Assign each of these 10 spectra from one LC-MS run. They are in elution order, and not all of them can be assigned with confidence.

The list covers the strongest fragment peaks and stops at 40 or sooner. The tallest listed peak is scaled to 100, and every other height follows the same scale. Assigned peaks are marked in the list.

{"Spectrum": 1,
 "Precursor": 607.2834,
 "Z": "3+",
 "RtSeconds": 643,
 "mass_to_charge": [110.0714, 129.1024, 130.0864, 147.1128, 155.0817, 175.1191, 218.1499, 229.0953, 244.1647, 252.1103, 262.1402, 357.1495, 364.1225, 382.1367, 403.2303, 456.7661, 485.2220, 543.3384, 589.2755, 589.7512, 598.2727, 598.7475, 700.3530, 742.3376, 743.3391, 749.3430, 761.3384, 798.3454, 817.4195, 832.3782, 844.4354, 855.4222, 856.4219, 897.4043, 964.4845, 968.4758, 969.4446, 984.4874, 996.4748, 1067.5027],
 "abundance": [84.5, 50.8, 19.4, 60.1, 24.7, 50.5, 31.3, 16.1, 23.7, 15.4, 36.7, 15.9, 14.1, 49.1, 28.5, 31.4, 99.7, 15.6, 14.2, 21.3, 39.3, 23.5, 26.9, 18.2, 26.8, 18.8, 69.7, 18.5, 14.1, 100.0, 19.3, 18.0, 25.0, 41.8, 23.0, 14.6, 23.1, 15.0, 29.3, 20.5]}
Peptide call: unknown

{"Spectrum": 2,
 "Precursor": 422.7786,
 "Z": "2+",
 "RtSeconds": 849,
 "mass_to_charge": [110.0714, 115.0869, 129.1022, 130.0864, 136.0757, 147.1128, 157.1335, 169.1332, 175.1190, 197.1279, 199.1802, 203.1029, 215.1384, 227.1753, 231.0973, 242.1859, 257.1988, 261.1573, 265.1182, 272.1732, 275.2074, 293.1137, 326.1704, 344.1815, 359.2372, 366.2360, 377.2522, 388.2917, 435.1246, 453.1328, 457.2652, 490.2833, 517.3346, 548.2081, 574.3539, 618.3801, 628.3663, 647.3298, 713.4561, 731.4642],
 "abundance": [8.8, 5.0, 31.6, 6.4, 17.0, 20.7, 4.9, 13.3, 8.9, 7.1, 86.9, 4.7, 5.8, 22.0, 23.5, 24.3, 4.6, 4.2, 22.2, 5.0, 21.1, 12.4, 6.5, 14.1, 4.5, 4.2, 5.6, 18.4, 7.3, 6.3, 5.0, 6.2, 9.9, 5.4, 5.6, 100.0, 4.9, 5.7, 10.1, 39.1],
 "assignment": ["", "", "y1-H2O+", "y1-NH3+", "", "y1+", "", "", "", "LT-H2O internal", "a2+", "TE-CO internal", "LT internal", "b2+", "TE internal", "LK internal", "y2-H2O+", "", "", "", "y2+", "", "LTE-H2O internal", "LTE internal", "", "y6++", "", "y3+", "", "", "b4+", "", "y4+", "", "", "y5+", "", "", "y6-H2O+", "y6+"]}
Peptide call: LLTELKK
Probability: 90%
Precursor error: -0.4 ppm
Intensity explained: 75%
Order taken from the database: none

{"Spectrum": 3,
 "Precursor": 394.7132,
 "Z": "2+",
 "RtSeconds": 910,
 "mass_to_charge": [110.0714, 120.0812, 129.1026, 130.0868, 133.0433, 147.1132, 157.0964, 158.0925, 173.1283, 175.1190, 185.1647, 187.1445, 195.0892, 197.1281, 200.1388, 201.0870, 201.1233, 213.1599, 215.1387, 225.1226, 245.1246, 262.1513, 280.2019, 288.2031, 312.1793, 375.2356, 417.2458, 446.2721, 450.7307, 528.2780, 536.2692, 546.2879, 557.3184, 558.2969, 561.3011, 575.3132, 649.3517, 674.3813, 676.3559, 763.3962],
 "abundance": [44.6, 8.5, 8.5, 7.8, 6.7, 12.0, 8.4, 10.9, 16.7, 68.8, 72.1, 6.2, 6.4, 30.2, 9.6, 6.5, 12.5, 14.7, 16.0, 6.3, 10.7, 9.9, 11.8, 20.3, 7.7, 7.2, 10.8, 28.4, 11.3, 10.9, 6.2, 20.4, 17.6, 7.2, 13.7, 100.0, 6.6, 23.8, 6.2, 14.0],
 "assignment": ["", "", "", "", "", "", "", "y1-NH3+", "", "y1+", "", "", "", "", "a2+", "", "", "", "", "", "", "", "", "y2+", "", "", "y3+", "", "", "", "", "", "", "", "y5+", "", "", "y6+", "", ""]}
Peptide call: NLSGELR
Probability: 85%
Lower-ranked matches: something else (15%)
Precursor error: -8.8 ppm
Intensity explained: 22%
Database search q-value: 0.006
Taxon: Bos taurus
Order taken from the database: S3-G4

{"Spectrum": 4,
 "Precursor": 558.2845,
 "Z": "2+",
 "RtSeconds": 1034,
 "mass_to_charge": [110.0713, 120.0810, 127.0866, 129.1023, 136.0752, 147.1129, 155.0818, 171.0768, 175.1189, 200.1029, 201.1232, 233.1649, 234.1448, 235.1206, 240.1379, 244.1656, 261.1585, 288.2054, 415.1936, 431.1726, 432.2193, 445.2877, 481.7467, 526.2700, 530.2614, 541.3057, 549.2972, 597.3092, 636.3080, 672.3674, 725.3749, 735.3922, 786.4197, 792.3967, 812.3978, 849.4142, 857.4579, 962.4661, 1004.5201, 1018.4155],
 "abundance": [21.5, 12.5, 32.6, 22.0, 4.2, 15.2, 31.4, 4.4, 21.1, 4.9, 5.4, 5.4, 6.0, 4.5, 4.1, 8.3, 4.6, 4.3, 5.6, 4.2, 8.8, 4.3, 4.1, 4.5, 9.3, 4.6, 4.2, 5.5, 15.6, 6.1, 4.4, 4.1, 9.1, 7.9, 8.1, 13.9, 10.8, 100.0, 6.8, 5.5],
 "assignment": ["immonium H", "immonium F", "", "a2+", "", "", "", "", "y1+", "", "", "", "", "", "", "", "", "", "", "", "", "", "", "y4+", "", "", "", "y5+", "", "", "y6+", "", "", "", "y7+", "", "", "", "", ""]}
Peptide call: GVFSQADVHR
Probability: 90%
Precursor error: +2.2 ppm
Intensity explained: 22%
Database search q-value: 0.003
Taxon: Bos taurus
Order taken from the database: G1-F3, D7-H9

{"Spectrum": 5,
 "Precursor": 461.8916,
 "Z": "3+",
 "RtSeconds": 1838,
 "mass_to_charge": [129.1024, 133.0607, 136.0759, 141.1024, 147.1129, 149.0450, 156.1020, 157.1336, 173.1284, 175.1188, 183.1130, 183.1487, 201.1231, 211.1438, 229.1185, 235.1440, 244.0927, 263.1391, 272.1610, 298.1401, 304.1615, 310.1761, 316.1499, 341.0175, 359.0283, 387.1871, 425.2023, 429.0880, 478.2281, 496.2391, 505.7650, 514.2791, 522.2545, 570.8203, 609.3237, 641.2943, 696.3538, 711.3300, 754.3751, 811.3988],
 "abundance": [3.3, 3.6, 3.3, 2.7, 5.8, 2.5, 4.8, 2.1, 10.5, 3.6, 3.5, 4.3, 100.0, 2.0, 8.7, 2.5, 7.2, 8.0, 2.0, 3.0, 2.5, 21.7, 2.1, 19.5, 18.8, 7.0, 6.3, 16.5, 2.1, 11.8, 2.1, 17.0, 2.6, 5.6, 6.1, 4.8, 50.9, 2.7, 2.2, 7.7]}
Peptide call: unknown

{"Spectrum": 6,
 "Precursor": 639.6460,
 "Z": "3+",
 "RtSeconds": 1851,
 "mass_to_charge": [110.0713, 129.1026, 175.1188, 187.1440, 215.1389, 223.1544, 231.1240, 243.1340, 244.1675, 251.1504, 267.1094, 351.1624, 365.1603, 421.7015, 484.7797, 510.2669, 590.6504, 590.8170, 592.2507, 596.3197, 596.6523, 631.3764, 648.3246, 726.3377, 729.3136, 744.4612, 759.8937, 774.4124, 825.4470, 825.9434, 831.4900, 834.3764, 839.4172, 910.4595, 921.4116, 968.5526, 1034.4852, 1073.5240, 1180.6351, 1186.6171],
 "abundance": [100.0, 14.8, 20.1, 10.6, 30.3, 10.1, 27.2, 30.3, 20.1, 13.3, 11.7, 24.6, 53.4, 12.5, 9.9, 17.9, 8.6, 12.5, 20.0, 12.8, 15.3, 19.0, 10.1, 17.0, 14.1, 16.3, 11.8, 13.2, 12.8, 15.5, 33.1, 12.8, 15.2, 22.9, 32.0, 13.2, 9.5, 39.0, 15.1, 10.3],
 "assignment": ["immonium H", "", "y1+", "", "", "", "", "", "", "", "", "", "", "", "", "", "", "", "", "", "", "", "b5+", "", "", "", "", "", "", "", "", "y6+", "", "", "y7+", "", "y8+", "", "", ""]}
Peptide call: QMLQFPHISQC[+57.0215]EELR with an M+1 precursor
Probability: 40%
Lower-ranked matches: ELIEELNRSVPDEDMK (15%); something else (45%)
More than one peptide fits the precursor and some of the fragments.
Another precursor seems to contribute: HEMPPHIYAITDTAYR (3+), giving b2+ 267.1094, y4+ 510.2669, b5+ 592.2507, y6+ 726.3377, b6+ 729.3136, y8+ 910.4595, y9+ 1073.5240, y10+ 1186.6171

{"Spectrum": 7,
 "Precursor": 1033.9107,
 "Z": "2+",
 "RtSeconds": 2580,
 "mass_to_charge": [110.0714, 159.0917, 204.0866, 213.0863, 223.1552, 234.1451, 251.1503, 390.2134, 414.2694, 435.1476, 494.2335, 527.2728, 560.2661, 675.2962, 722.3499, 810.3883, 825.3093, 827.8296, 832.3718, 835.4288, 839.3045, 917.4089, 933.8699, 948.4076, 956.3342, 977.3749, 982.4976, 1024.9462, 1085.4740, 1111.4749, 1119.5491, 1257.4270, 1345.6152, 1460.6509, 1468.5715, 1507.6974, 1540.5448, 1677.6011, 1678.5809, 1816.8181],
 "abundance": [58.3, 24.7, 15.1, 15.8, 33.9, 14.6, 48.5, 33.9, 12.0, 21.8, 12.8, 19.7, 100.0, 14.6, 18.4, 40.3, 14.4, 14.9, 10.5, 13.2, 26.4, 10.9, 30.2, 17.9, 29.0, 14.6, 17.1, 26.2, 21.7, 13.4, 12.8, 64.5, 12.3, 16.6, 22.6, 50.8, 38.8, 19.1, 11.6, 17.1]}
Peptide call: none found
Seems to contain ions of: HLNEIDLFHC[+57.0215]IDPNDSK (2+), giving y2+ 234.1451, b2+ 251.1503, b4+ 494.2335, y5+ 560.2661, y6+ 675.2962, b6+ 722.3499, b7+ 835.4288, y8+ 948.4076, b8+ 982.4976, y9+ 1085.4740, y11+ 1345.6152, y12+ 1460.6509, b12+ 1507.6974, y15+ 1816.8181

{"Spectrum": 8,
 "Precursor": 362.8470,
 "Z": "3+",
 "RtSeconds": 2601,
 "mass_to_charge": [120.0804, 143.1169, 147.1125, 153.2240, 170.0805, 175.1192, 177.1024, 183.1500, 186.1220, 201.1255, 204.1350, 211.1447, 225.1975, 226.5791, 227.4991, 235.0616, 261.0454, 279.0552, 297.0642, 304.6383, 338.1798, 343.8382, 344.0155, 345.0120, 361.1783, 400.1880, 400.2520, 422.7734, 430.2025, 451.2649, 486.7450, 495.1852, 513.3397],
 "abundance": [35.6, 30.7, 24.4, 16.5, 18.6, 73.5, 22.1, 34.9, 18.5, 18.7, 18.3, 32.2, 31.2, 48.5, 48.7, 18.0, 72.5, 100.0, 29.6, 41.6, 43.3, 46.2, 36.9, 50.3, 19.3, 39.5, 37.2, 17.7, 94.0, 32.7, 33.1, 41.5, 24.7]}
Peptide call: no confident match

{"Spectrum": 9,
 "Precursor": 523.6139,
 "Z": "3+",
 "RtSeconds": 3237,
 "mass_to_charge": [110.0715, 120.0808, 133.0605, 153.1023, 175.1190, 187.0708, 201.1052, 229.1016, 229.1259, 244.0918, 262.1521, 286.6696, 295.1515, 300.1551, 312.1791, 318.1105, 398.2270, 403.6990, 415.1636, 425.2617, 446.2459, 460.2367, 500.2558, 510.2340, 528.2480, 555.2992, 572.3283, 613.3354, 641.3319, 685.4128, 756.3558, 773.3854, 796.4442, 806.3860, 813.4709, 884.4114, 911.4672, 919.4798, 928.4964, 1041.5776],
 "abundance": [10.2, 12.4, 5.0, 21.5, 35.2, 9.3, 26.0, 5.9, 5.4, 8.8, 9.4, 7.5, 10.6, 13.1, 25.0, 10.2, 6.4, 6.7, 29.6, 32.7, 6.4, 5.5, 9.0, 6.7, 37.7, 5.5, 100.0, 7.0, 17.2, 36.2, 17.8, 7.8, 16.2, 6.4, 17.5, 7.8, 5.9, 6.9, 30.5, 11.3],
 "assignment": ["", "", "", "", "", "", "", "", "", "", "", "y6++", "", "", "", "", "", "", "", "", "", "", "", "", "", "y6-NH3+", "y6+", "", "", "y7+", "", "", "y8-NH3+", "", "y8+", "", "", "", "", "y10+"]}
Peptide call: [+42.0106]-EPTASDLQLVPGATK
Probability: 80%
Lower-ranked matches: something else (20%)

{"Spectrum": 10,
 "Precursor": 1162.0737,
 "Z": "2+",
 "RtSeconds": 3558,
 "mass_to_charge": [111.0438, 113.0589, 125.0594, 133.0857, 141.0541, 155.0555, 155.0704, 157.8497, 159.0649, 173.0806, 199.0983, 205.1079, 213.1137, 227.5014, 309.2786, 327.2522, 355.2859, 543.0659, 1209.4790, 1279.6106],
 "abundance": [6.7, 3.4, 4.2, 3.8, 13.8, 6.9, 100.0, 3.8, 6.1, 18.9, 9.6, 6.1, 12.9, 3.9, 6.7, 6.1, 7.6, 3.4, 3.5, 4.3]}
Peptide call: none found

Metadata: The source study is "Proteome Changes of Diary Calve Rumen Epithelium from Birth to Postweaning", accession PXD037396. The sample comes from Bos taurus. Proteolysis: trypsin. Fragmentation was carried out by HCD, with Q Exactive HF as the instrument.